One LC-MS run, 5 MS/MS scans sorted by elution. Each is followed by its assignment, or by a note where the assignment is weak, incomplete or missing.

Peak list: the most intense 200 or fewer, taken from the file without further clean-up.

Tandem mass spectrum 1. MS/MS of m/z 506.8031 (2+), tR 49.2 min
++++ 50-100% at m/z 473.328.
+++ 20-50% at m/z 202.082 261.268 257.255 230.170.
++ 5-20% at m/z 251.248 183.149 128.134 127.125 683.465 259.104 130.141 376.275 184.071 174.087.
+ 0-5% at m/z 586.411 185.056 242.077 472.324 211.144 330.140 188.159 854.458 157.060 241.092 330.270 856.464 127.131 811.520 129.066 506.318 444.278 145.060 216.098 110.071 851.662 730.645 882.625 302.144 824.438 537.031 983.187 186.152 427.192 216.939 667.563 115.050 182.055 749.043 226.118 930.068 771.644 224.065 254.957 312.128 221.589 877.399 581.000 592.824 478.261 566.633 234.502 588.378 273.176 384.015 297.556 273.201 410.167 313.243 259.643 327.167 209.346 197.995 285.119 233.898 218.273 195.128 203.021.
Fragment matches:
- 127.125: reporter ion
- 127.131: reporter ion
- 128.134: reporter ion
- 129.066: internal-GA
- 130.141: reporter ion
- 145.060: internal-SG
- 174.087: a2
- 183.149: internal-PI-CO
- 184.071: b2-H2O
- 185.056: b2-NH3
- 202.082: b2
- 211.144: internal-PI
- 216.098: internal-SGA
- 226.118: internal-GAP
- 230.170: whole tag
- 241.092: b3-H2O
- 242.077: b3-NH3
- 259.104: b3
- 302.144: a4
- 312.128: b4-H2O
- 330.140: b4
- 376.275: y1
- 410.167: b5-NH3
- 427.192: b5
- 473.328: y2
- 586.411: y3
- 683.465: y4
- 811.520: y6
Proposed peptide: NSGAPIPK[TMT6plex] - high, 99%
Monoisotopic mass: 1011.5916 Da; Cleavages seen: 6 of 7; Taxon: Mytilus galloprovincialis

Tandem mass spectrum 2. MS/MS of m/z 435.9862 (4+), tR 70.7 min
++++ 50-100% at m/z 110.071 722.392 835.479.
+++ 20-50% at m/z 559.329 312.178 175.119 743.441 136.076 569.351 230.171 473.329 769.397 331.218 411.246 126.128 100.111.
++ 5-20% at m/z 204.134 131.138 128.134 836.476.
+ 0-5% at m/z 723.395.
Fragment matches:
- 110.071: immonium H
- 126.128: reporter ion
- 128.134: reporter ion
- 131.138: reporter ion
- 136.076: immonium Y
- 175.119: y1
- 230.171: whole tag
- 312.178: y2
- 331.218: b1
- 411.246: y3
- 559.329: b3
- 722.392: b4
- 723.395: b4 13C
- 769.397: y7
- 835.479: b5
- 836.476: b5 13C
Proposed peptide: [TMT6plex]-TVEYLHSN[Deamidated]GVVHR - fairly high, 90%
Monoisotopic mass: 1739.9158 Da; Cleavages seen: 8 of 12; Taxon: Mytilus galloprovincialis

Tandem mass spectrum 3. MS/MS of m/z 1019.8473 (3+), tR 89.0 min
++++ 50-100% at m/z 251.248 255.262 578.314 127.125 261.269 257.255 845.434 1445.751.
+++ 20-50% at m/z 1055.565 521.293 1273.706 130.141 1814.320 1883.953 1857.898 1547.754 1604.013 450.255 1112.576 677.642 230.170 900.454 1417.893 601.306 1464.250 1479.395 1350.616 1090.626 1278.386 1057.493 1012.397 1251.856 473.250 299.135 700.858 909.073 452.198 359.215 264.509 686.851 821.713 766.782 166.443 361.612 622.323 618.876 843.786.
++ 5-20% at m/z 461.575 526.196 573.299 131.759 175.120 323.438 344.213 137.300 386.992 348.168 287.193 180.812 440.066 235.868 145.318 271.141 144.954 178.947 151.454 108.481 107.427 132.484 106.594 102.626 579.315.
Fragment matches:
- 127.125: reporter ion
- 130.141: reporter ion
- 175.120: y1
- 230.170: whole tag
- 287.193: b1
- 450.255: b2
- 473.250: y4
- 521.293: b3
- 578.314: b4
- 579.315: b4 13C
- 601.306: y6
- 845.434: b7
- 900.454: y9
Proposed peptide: [TMT6plex]-GYAGPP[Oxidation]GP[Oxidation]IGSP[Oxidation]GQDGDK[TMT6plex]GEIGAP[Oxidation]GQR - very low, 35%

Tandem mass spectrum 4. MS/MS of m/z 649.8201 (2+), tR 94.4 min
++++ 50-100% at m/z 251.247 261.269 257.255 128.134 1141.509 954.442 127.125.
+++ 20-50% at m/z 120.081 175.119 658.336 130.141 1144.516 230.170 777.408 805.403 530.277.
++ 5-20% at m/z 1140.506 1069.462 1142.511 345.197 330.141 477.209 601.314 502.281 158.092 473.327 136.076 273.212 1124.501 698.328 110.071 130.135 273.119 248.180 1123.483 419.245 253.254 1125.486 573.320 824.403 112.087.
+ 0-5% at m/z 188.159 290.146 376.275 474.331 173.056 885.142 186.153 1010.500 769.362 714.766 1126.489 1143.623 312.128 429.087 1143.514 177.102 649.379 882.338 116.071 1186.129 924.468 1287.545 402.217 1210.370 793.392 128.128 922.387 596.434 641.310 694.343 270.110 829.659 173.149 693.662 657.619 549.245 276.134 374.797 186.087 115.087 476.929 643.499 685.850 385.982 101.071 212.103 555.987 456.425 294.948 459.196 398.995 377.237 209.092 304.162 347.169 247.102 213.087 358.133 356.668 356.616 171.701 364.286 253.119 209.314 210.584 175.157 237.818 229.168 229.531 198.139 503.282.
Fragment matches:
- 101.071: immonium Q
- 112.087: immonium R-NH3
- 120.081: immonium F
- 127.125: reporter ion
- 128.128: reporter ion
- 128.134: reporter ion
- 130.135: reporter ion
- 130.141: reporter ion
- 158.092: y1-NH3
- 175.119: y1
- 230.170: whole tag
- 273.119: y2-NH3
- 276.134: internal-AGF
- 290.146: y2
- 330.141: y3-NH3
- 345.197: b1
- 347.169: y3
- 402.217: b2
- 477.209: y4-NH3
- 502.281: a3
- 503.282: a3 13C
- 530.277: b3
- 573.320: a4
- 601.314: b4
- 641.310: y5
- 658.336: b5
- 698.328: y6
- 769.362: y7
- 777.408: a6
- 805.403: b6
- 954.442: y9
Proposed peptide: [TMT6plex]-DGQAGFFGDR - medium, 75%

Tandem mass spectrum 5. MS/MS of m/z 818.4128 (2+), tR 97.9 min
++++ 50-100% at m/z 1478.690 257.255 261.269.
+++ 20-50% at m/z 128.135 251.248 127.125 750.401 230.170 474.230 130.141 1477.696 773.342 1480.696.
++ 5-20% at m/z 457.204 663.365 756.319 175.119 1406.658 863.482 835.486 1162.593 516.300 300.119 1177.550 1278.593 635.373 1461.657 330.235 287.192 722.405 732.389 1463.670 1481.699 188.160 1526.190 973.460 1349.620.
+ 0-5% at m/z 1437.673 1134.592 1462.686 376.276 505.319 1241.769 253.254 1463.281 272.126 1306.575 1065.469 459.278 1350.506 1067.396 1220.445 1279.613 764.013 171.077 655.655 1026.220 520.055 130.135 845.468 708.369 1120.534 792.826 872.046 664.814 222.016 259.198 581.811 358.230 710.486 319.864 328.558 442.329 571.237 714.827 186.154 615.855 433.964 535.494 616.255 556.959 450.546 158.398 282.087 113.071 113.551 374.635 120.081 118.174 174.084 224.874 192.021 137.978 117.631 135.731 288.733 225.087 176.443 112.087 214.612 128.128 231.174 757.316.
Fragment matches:
- 112.087: immonium R-NH3
- 120.081: immonium F
- 127.125: reporter ion
- 128.128: reporter ion
- 128.135: reporter ion
- 130.135: reporter ion
- 130.141: reporter ion
- 175.119: y1
- 230.170: whole tag
- 231.174: whole tag 13C
- 259.198: a1
- 287.192: b1
- 300.119: internal-P[Oxidation]GE
- 330.235: a2
- 358.230: b2
- 457.204: y4-NH3
- 459.278: b3
- 474.230: y4
- 516.300: b4
- 635.373: a5
- 663.365: b5
- 722.405: a6
- 732.389: b6-H2O
- 750.401: b6
- 756.319: y7-NH3
- 757.316: y7-NH3 13C
- 773.342: y7
- 835.486: a7
- 845.468: b7-H2O
- 863.482: b7
- 973.460: y9
- 1120.534: y10
- 1162.593: b10
- 1177.550: y11
- 1278.593: y12
- 1349.620: y13
Proposed peptide: [TMT6plex]-GATGFSIP[Oxidation]GEP[Oxidation]GER - medium, 70%

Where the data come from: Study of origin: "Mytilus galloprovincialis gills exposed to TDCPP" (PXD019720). Sample from Mytilus galloprovincialis. Sample conditions: run type: fraction series; material: gills; mixed conditions: control, solvent control (acetone) and TDCPP 10 µg/L at 7 and 28 days; extract: high pH reversed-phase peptide fraction; fraction: fraction 3. Proteins were cut into peptides with trypsin. The instrument in this experiment was LTQ Orbitrap Elite.